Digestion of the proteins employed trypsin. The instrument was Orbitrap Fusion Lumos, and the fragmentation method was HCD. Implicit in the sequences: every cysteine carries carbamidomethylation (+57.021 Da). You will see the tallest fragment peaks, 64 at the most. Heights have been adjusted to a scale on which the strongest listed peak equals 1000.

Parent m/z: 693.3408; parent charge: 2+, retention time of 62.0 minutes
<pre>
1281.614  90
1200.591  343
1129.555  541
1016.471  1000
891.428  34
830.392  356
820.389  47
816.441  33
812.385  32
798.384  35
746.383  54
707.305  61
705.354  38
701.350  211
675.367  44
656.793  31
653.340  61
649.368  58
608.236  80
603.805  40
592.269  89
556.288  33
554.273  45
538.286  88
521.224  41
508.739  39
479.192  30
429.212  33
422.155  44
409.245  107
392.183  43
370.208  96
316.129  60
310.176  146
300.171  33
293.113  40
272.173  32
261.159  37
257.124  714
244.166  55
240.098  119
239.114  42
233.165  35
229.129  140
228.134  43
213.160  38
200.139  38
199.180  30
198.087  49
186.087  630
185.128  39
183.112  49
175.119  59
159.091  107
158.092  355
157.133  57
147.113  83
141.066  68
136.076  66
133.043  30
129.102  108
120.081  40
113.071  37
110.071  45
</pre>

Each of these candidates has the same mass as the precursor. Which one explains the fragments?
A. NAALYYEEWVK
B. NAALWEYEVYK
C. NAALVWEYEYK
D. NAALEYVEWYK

Chosen: B (NAALWEYEVYK). Per candidate, the matched b and y ions number 8 for A, 14 for B, 9 for C and 9 for D.

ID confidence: near certain
Peak assignments:
y1 147.113
y2 310.176
y3 409.245
y4 538.286
y5 701.350
y6 830.392
y7 1016.471
y7++ 508.739
y8 1129.555
y9 1200.591
b2 186.087
b3 257.124
b4 370.208
b5 556.288
y1-H2O 129.102
y6-H2O 812.385
b3-H2O 239.114
b3-NH3 240.098
a2 158.092
a3 229.129
internal AL-CO 157.133
internal AL 185.128
internal LW-CO 272.173
internal EY 293.113
internal LW 300.171
internal WE 316.129
internal YEV 392.183
internal EYE 422.155
internal LWE 429.212
internal WEY 479.192
internal EYEV 521.224
internal WEYE 608.236
Y immonium 136.076
W immonium 159.091